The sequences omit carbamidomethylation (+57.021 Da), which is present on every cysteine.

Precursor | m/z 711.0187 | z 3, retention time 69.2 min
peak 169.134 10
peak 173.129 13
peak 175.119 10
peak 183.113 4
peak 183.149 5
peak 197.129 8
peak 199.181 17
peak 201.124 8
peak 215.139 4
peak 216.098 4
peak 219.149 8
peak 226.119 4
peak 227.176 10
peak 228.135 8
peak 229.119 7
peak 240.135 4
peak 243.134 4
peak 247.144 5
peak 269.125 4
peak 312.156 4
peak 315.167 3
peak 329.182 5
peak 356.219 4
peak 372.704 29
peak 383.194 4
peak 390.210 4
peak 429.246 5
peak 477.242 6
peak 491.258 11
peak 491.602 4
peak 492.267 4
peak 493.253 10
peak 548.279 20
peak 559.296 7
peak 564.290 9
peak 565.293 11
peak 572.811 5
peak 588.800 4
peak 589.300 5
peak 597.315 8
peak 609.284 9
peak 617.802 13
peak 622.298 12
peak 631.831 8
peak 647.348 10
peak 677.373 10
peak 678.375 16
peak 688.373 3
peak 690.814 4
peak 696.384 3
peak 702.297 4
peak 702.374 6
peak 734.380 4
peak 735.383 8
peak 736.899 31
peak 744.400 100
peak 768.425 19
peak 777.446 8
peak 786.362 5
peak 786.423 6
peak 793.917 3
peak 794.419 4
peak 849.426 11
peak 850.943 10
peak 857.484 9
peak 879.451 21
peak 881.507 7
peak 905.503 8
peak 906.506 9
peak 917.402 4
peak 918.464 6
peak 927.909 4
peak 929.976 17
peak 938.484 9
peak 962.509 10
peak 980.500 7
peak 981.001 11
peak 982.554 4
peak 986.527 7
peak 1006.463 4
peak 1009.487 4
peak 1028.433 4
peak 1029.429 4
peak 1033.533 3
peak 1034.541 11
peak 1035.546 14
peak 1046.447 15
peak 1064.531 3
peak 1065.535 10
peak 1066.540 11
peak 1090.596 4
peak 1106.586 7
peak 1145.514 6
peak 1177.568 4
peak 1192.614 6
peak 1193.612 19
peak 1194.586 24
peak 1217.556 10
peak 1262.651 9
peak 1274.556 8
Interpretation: IATQENEMEVELPVATNSR
ID confidence: 95%
Alternatives: none found
Calculated monoisotopic mass: 2130.0263 Da; Precursor mass error: +3.7 ppm; Intensity explained: 27%; Protein: Kinesin-like protein KIF2C (KIF2C, P70096); Protein positions: 119-137; Measured neutral mass: 2130.034 Da; Order taken from the database: A2-E7, T16-S18
What each peak is:
| m/z | ion |
|---|---|
| 175.12 | y1 |
| 372.70 | y7(2+) |
| 429.25 | y8(2+) |
| 477.24 | y4 |
| 548.28 | y5 |
| 647.35 | y6 |
| 744.40 | y7 |
| 786.36 | b7 |
| 857.48 | y8 |
| 917.40 | b8 |
| 986.53 | y9 |
| 1009.49 | y18(2+) |
| 1028.43 | b9-18 |
| 1029.43 | b9-17 |
| 1046.45 | b9 |
| 1145.51 | b10 |
| 1274.56 | b11 |
Likely interfering peptide: GAVSAEQVIAGFNR [z=2] - b3 228.14, b4 315.17, y4 493.25, y5 564.29, y6 677.37

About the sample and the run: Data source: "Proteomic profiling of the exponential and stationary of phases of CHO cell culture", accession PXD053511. Organism of origin: Cricetulus griseus. A non-antibody-producing CHO-K1GS cell line was grown in shake flasks to compare the proteome of exponential and stationary growth phases. Cells were harvested at 96 h (exponential, n = 4 flasks) and at 168 h (stationary, n = 4 flasks) after seeding. Sample details: strain: CHO-K1GS (non-antibody producing); material: cell pellet; medium: CD FortiCHO with 4 mM L-glutamine; treatment: cycloheximide before harvest; dose: 100 µg/ml for 5 min; time: 96 h (exponential phase). Peptides were produced with trypsin as the protease. Instrument: Orbitrap Eclipse (fragmentation by HCD).